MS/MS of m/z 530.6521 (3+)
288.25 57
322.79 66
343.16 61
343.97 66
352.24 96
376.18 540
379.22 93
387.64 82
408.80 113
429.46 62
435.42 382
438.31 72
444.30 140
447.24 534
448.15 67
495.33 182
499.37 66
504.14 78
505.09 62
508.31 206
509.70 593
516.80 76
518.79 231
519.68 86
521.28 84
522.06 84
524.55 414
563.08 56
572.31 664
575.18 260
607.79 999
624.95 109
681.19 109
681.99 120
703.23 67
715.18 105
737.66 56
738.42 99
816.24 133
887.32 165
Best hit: (tmt)-FQPLTAQQAK(tmt)
Confidence in the match: secure
PTMs: a TMT 6/10/11-plex tag on the N-terminus and a TMT 6/10/11-plex tag on K10
Formula: C67[13C]8H122N16[15N]2O19
Calculated monoisotopic mass: 1588.9343 Da
Intensity explained: 68%
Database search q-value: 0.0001
Protein's organism: Mus musculus
Precursor neutral mass: 1588.934 Da
Order not fixed by the main ion series: F1-L4
Explained peaks:
288.25  y3^2
352.24  y4^2
376.18  y1
387.64  y5^2
408.80  b5^2
435.42  b6-18^2
438.31  y6^2
444.30  b6^2
447.24  y2
448.15  y2+i
508.31  b7^2
524.55  precursor-18^3
563.08  b8-18^2
572.31  b8^2
575.18  y3
607.79  b9^2 or y9^2
703.23  y4
715.18  b4
816.24  b5
887.32  b6

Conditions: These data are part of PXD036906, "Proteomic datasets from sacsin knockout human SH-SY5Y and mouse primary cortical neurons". Derived from Mus musculus. The protease here was trypsin. Method used for fragmentation: CID. The fragment scans are low resolution (about ±0.5 m/z).